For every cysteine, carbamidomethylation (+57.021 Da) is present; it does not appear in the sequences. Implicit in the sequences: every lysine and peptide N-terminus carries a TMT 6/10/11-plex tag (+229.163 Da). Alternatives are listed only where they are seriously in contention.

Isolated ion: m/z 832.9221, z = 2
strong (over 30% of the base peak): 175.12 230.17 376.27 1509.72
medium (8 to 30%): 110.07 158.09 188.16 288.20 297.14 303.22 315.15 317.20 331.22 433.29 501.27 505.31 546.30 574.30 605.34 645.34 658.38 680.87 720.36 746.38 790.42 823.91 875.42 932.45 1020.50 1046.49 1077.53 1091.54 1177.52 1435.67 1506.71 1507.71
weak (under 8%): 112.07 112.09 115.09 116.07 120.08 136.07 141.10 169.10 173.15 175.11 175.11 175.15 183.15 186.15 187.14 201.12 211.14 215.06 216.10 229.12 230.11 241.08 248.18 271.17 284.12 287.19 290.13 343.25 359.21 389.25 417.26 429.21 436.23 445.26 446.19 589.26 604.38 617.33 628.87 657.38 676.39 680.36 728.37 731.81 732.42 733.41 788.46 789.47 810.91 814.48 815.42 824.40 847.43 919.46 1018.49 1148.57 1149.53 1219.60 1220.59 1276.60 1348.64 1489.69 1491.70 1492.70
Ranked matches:
1) SQEATEGNMVTLR (99%)
Precursor mass error: -6.3 ppm; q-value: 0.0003
Assignments: 112.09 (immonium R-NH3), 158.09 (y1-NH3), 175.12 (y1), 230.17 (cleaved tag), 271.17 (y2-NH3), 288.20 (y2), 317.20 (b1), 389.25 (y3), 417.26 (a2), 445.26 (b2), 546.30 (a3), 574.30 (b3), 645.34 (b4), 728.37 (b5-H2O), 746.38 (b5), 790.42 (y7), 823.91 (precursor-H2O^2+), 824.40 (precursor-NH3^2+), 847.43 (a6), 875.42 (b6), 919.46 (y8), 932.45 (b7), 1018.49 (a8), 1020.50 (y9), 1046.49 (b8), 1091.54 (y10), 1149.53 (a9), 1177.52 (b9), 1220.59 (y11), 1276.60 (b10), 1348.64 (y12)

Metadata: The protease used was trypsin. Ion dissociation was performed by HCD.